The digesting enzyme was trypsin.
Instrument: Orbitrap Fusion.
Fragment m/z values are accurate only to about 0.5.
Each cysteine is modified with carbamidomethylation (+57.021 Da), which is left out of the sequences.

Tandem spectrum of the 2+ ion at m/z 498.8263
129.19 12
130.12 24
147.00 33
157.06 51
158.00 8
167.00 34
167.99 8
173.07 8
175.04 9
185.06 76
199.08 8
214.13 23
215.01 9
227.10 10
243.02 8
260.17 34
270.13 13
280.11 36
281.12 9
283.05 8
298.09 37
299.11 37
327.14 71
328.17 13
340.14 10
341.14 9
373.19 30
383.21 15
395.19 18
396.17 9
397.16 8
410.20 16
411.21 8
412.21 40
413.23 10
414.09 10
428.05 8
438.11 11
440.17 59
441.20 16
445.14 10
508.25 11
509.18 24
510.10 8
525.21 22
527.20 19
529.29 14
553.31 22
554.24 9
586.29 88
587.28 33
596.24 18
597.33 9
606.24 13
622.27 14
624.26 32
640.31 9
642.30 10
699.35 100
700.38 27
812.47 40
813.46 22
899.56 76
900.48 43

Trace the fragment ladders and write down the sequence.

The 2+ precursor ion, m/z 498.8263, has neutral mass 995.638 Da.

With water plus a proton (19.018) as the starting point, the y ladder from the C-terminus reads:
y1 147.00: +127.98 = K/Q
y2 260.17: +113.17 = L/I
y3 373.19: +113.02 = L/I
y(n) 529.29: +156.10 = possibly R, or G + V
y(n) 586.29: +57.00 = G
y(n) 699.35: +113.06 = L/I
y(n) 812.47: +113.12 = L/I
y(n) 899.56: +87.09 = S
Beyond the last y ion, up to the whole peptide (MH+): 97.09 = P

We read the b series from the N-terminus, starting from a proton (1.007):
b2 185.06: +184.05 = possibly A + L/I, or P + S
b3 298.09: +113.03 = L/I
b4 411.21: +113.12 = L/I
b(n) 525.21: +114.00 = a gap consistent with N, or G + G
b(n) 624.26: +99.05 = V
Final b -> MH+ less water: 354.37 = an unresolved gap

Across the two ladders, b 525.21 to the complement of y 529.29: 56.85 = G

The matching peptide is PSILGGVIIK; 995.638 Da is its calculated mass. The mass differences alone cannot distinguish L from I or K from Q.

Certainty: 99%
What each peak is:
147.00,y1
260.17,y2
373.19,y3
529.29,y5
586.29,y6
699.35,y7
812.47,y8
899.56,y9
185.06,b2
298.09,b3
411.21,b4
525.21,b6
624.26,b7
243.02,y2-NH3
167.00,b2-H2O
280.11,b3-H2O
606.24,b7-H2O
157.06,a2
270.13,a3
383.21,a4
587.28,y6+i
700.38,y7+i
813.46,y8+i
900.48,y9+i